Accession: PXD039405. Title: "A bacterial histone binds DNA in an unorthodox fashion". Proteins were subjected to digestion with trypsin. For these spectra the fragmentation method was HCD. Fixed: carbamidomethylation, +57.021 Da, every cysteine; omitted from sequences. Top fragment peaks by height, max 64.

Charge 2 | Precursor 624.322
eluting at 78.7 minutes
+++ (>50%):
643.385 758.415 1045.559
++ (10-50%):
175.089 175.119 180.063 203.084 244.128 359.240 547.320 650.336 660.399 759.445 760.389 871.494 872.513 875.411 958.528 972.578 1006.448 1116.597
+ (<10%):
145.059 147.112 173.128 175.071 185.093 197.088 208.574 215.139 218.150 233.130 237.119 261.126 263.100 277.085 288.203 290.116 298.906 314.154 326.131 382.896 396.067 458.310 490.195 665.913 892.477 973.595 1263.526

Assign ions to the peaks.
175.119 -> y1 +R, 288.203 -> y2 +L, 359.240 -> y3 +A, 458.310 -> y4 +V, 643.385 -> y6 +GQ, 758.415 -> y7 +D, 871.494 -> y8 +L, 958.528 -> y9 +S, 1045.559 -> y10 +S, 1116.597 -> y11 +A, 203.084 -> b2 +MA, 290.116 -> b3 +S, 175.089 -> a2, 175.071 -> internal SS

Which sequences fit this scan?
MASSLDGQVALR (prob. 99%)
Likely co-fragmented peptide: SGVMDGAALDDAK, charge 2, m/z 625.29; its peaks: 145.059 -> b2, 147.112 -> y1, 218.150 -> y2, 244.128 -> b3, 490.195 -> b5, 875.411 -> y9, 1006.448 -> y10